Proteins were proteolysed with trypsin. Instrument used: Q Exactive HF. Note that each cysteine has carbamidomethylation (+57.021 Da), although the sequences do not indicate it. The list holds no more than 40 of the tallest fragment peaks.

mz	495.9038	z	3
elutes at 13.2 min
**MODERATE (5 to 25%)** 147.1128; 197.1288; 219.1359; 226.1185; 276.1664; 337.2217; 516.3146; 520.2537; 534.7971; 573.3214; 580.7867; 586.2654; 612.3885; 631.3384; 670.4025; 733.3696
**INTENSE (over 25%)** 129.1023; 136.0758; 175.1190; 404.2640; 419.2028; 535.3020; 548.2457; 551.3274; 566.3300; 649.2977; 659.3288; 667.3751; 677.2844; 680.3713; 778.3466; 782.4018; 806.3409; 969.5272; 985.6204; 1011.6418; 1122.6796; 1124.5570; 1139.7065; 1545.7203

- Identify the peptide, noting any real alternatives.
  1) RFDEEEEFKTR (confident)

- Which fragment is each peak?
  175.1190 y1
276.1664 y2
404.2640 y3
419.2028 b3
520.2537 a4
548.2457 b4
551.3274 y4
649.2977 a5
677.2844 b5
680.3713 y5